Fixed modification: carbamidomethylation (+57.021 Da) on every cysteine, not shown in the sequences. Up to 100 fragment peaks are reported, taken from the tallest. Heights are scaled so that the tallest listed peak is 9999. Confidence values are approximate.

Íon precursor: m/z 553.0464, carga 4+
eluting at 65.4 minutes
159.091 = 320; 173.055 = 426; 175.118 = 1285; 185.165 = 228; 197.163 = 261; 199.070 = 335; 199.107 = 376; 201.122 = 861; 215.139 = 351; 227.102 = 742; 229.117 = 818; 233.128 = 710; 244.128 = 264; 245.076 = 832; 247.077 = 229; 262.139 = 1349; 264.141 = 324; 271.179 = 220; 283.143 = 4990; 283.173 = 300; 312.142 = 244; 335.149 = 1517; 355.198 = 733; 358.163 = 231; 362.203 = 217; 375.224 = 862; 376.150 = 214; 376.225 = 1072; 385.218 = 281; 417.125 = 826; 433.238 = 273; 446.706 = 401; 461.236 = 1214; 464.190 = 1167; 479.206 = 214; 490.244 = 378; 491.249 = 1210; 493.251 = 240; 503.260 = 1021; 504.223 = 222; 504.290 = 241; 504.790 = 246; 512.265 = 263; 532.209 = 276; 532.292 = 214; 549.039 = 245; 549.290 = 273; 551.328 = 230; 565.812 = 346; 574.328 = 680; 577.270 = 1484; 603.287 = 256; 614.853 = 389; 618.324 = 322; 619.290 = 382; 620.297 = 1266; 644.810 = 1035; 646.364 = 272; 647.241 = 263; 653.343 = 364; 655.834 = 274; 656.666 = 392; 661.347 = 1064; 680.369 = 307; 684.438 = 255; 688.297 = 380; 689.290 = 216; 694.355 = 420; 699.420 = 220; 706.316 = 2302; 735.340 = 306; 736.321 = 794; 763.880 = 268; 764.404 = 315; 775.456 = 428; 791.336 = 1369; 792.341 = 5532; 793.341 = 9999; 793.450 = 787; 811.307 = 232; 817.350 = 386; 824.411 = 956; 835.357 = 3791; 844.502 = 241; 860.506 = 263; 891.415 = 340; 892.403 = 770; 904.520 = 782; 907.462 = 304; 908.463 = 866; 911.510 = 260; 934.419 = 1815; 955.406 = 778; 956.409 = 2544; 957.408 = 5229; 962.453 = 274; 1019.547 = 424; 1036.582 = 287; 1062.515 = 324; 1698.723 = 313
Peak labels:
  835.357 y6
  706.316 y5
  934.419 y7
  335.149 y2
  577.270 y4
  175.118 y1
  464.190 y3
  644.810 y10++
  904.520 b8-NH3
  355.198 int. PEK
  574.328 b10++
  694.355 y17+++
  656.666 y16+++
  817.350 y6-H2O
  688.297 y5-H2O
  565.812 b10-NH3++
  1062.515 y8
  618.324 y15+++
  385.218 int. LDR
  689.290 y5-NH3
Candidate sequences:
* KLDRPPLTPEKVEEIECR - secure
PTMs: only the fixed ones | Molecular formula: C95H161N27O31S | Monoisotopic mass: 2208.1573 Da | Intensity explained: 24% | Cleavages seen: 12 of 17 | Stretches of unproven order: R4-T8, P9-E10

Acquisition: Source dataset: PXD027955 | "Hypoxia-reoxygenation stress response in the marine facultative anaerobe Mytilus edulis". The specimen is from Mytilus edulis. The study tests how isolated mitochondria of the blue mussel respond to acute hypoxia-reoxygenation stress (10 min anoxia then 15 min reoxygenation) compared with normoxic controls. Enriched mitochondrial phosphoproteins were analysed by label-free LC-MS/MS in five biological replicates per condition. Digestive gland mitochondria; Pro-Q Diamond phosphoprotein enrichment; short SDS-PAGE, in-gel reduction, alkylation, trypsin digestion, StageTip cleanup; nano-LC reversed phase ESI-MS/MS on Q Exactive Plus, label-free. Sample details: material: digestive gland mitochondria; extract: phosphoprotein enrichment; treatment: normoxic control. Proteins were cut into peptides with trypsin.